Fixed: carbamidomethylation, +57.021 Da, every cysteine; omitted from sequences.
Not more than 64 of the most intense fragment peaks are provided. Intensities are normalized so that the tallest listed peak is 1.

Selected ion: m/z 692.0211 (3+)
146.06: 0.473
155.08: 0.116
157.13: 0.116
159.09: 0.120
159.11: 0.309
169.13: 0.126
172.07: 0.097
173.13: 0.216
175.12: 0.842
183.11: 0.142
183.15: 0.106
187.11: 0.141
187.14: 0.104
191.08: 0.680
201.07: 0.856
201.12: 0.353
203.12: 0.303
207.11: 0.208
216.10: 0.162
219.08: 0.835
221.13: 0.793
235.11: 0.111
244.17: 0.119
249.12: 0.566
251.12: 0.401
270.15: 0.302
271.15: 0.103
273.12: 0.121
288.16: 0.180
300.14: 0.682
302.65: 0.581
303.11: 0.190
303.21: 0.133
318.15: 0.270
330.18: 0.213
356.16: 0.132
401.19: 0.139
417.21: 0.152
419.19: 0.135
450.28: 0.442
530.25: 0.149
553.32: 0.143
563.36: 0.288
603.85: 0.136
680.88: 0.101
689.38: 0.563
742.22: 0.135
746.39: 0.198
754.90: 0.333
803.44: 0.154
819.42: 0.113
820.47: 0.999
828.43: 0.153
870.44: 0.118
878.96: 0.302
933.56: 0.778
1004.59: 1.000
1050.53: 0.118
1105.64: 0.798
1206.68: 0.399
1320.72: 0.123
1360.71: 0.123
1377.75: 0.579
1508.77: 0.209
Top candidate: MSVTFMGNTTAIQEIFKR
Match confidence: very high
Molecular formula: C91H148N24O27S2 | Share of listed intensity explained: 81% | Cleavages seen: 15 of 17 | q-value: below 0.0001 | Observed mass: 2073.041 Da
Fragment ions: y8 = 1004.59 | y6 = 820.47 | b2-H2O = 201.07 | y1 = 175.12 | b2 = 219.08 | y9 = 1105.64 | TF-CO internal = 221.13 | y7 = 933.56 | b3-H2O = 300.14 | a2 = 191.08 | y12 = 1377.75 | TF internal = 249.12 | y12++ = 689.38 | y3 = 450.28 | y10 = 1206.68 | VT internal = 201.12 | y13++ = 754.90 | SV-CO internal = 159.11 | y15++ = 878.96 | SVT-H2O internal = 270.15 | y4 = 563.36 | b3 = 318.15 | VT-CO internal = 173.13 | y13 = 1508.77 | y13-NH3++ = 746.39 | MGN internal = 303.11 | SVT internal = 288.16 | NT internal = 216.10 | y6-NH3 = 803.44 | y14++ = 828.43 | y9++ = 553.32 | VT-H2O internal = 183.11 | SV internal = 187.11 | b4-H2O = 401.19 | y10++ = 603.85 | b4 = 419.19 | y2 = 303.21 | y11 = 1320.72 | y12-NH3 = 1360.71 | GNT internal = 273.12 | y15-NH3++ = 870.44 | y14-H2O++ = 819.42 | y12-NH3++ = 680.88 | GN internal = 172.07

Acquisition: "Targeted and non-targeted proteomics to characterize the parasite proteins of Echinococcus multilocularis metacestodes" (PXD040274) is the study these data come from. The specimen is from Echinococcus multilocularis. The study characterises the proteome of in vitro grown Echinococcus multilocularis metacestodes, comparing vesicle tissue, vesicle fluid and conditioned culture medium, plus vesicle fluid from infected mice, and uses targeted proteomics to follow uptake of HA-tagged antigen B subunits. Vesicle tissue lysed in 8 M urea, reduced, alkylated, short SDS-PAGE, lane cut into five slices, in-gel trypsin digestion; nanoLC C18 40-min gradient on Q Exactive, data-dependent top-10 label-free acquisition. Sample details: material: metacestode vesicle tissue; method: nanoLC C18, Q Exactive, data-dependent label-free. The protease here was trypsin. The experiment used HCD for fragmentation.